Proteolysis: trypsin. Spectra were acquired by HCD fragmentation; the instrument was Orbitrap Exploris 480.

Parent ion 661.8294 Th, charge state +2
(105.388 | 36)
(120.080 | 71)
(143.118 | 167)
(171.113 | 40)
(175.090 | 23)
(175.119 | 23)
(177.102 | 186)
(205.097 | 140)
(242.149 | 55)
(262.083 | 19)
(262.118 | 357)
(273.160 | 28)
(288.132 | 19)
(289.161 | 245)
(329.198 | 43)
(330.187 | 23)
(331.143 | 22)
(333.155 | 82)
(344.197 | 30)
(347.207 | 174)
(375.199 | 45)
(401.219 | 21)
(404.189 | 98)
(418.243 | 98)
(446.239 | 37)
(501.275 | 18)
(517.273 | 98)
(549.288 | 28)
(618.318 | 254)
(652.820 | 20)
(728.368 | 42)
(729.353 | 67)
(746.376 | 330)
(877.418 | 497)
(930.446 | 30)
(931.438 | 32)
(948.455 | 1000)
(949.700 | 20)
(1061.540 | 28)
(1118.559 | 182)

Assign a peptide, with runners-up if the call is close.
- GFGIAMQTLDGGR: high

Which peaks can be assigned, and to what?
120.080 Imm-F
143.118 GI-CO internal
171.113 GI internal
175.119 y1
177.102 a2
205.097 b2
242.149 GIA internal
262.118 b3
289.161 y3
331.143 AMQ internal
347.207 a4
375.199 b4
404.189 y4
418.243 a5
446.239 b5
517.273 y5
618.318 y6
652.820 precursor-H2O^2
728.368 y7-H2O
729.353 y7-NH3
746.376 y7
877.418 y8
930.446 y9-H2O
948.455 y9
1061.540 y10
1118.559 y11

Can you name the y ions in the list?
y1, y3, y4, y5, y6, y7, y8, y9, y10 and y11.

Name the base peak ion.
Assignment for m/z 948.455: y9, i.e. the last 9 residues (AMQTLDGGR), charge 1+.

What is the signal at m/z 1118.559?
Peak m/z 1118.559 -> y11: the last 11 residues (GIAMQTLDGGR), charge 1+.